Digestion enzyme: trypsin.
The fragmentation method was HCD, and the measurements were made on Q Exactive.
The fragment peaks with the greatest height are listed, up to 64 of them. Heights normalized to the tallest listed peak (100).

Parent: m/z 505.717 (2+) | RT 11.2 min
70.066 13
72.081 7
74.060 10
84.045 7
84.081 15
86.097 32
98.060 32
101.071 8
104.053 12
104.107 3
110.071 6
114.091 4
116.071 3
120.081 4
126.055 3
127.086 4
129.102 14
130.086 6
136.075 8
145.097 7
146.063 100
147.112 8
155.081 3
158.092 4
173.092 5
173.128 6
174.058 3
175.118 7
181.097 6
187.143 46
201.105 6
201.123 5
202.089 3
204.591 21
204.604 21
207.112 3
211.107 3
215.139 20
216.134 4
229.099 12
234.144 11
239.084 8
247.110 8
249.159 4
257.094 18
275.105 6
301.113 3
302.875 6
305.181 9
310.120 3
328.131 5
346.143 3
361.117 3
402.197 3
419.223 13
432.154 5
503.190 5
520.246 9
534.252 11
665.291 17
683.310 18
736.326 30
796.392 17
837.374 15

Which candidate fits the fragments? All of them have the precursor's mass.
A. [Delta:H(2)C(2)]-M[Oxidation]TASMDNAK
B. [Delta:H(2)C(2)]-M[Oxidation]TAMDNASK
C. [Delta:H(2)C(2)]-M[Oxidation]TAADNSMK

B fits best. b and y ions matched to peaks: 7 for A, 11 for B and 7 for C.

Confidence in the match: 90%
Identified fragments: Imm-T 74.060 | Imm-K-NH3 84.081 | Imm-M 104.053 | y1-H2O 129.102 | y1-NH3 130.086 | a1 146.063 | y1 147.112 | b1 174.058 | b2-CH4SO 211.107 | y2-H2O 216.134 | y2 234.144 | a2 247.110 | b2-H2O 257.094 | b2 275.105 | int. DNA 301.113 | y3 305.181 | b3-H2O 328.131 | b3 346.143 | int. MDN 361.117 | y4-NH3 402.197 | y4 419.223 | int. AMDN 432.154 | y5 534.252 | y6 665.291 | y7 736.326 | y8 837.374